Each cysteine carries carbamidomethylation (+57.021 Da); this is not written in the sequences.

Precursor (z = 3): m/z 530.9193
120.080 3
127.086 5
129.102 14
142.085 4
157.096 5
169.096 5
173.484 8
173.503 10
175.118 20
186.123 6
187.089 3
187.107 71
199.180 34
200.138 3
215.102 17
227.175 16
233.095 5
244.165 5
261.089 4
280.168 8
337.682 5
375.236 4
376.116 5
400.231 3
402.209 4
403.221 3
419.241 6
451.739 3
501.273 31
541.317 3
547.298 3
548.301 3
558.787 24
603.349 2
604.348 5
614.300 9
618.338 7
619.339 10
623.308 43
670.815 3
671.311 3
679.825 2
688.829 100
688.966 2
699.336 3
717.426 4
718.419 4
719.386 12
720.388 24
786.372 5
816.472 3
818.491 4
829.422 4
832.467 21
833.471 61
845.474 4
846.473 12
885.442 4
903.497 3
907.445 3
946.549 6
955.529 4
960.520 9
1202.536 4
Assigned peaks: {"175.118": "y(1)", "187.107": "a(2)", "215.102": "b(2)", "233.095": "int(ME-CO)", "261.089": "int(ME)", "280.168": "y(4)++", "337.682": "y(5)++", "376.116": "int(MED)", "402.209": "y(6)++", "451.739": "y(7)++", "501.273": "y(8)++", "541.317": "y(4)-H2O", "558.787": "y(9)++", "614.300": "y(10)-H2O++", "623.308": "y(10)++", "679.825": "y(11)-H2O++", "688.829": "y(11)++", "786.372": "y(6)-NH3", "885.442": "y(7)-NH3"}
Proposed peptide: DVMEDVVEDRLDR (confidence 0.99)
Modified residues: none
Chemical formula: C64H107N19O26S
Error: +0.3 ppm
Bond coverage: 9 of 12
Protein: Syntaxin-binding protein 2 (Stxbp2, Q64324)
Taxon: Mus musculus
Measured neutral mass: 1589.736 Da
Stretches of unproven order: D1-V2, R10-D12
Likely interfering peptide: IILTAQPFR, 2+, precursor 529.82. Ions: b(2) 227.175, y(3) 419.241, y(4) 547.298, y(5) 618.338, y(6) 719.386, y(7) 832.467

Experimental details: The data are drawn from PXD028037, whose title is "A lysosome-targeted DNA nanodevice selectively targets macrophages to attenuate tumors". Taxon: Mus musculus. Protein digestion was performed with trypsin. Spectra were recorded on Orbitrap Fusion Lumos using HCD fragmentation.